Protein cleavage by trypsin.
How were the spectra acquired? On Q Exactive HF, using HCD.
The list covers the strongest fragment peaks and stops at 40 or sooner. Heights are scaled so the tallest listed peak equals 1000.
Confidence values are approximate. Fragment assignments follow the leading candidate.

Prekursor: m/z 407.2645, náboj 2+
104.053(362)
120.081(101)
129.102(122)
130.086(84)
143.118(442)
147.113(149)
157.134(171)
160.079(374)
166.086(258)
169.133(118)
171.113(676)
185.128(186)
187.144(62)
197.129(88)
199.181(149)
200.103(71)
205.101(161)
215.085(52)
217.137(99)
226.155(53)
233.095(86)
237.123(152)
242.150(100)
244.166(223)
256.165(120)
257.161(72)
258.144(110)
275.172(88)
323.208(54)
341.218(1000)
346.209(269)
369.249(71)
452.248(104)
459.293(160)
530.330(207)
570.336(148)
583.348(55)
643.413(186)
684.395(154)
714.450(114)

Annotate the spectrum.
mz,ion
147.11,y1
275.17,y2
346.21,y3
459.29,y4
530.33,y5
643.41,y6
714.45,y7
171.11,b2
129.10,y1-H2O
130.09,y1-NH3
257.16,y2-H2O
258.14,y2-NH3
143.12,a2
256.17,internal-ALA
369.25,internal-ALAI

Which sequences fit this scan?
VALAIAQK
Confidence: 0.99

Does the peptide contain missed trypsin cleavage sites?
There are none.